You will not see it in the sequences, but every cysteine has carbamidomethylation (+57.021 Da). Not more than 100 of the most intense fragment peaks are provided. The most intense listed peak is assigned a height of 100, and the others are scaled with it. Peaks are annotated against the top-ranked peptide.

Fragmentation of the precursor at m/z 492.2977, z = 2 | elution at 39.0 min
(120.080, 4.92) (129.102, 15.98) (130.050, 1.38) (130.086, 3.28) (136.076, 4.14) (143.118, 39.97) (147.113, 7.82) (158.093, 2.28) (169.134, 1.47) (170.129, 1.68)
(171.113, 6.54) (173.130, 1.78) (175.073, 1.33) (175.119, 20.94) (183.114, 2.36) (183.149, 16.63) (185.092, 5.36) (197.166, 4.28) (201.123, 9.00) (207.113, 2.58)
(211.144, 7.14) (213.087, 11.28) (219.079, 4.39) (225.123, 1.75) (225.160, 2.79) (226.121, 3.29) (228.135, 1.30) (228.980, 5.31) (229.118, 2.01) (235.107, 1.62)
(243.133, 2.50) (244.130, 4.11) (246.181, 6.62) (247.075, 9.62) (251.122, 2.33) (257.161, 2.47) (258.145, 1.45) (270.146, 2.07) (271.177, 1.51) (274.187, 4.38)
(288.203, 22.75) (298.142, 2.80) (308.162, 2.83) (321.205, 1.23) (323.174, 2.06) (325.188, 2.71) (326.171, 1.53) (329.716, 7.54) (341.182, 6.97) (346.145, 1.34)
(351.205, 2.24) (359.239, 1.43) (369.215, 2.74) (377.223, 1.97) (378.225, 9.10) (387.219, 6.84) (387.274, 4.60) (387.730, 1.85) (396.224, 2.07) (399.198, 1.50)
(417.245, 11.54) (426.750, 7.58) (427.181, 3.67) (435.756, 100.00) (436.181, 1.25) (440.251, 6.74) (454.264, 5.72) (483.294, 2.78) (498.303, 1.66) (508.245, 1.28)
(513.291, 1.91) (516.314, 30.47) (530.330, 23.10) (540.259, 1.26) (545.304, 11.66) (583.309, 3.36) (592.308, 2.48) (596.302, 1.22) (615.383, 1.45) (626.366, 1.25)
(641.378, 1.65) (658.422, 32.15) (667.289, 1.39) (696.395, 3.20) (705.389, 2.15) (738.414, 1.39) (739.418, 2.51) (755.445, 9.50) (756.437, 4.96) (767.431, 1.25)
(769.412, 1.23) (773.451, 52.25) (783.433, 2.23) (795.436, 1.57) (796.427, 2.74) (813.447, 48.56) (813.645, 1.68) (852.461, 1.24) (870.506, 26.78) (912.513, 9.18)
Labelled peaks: 175.119 is y1 +R; 288.203 is y2 +I; 417.245 is y3 +E; 530.330 is y4 +I; 658.422 is y5 +K; 329.716 is y5 2+; 773.451 is y6 +D; 870.506 is y7 +P; 435.756 is y7 2+; 211.144 is b2 +LP; 326.171 is b3 +D; 454.264 is b4 +K; 696.395 is b6 +IE; 158.093 is y1-NH3; 271.177 is y2-NH3; 321.205 is y5-NH3 2+; 755.445 is y6-H2O; 378.225 is y6-H2O 2+; 426.750 is y7-H2O 2+; 308.162 is b3-H2O; 183.149 is a2; 483.294 is prec-H2O 2+; 185.092 is internal PD-CO; 213.087 is internal PD; 225.123 is internal IE-H2O; 243.133 is internal IE; 244.130 is internal DK; 341.182 is internal PDK; 583.309 is internal PDKIE
Candidate: LPDKIEIR
How sure: high, 99%
Modified residues: none
Formula: C44H78N12O13
Monoisotopic mass: 982.5811 Da
Mass error: -0.3 ppm
Backbone bonds with an ion: 7 of 7
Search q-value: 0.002

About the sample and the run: Conditions of this sample: organism: Metallosphaera javensis; material: whole cells; treatment: none (host monoculture). Digested with trypsin. Spectra from Orbitrap Exploris 480, fragmentation method HCD.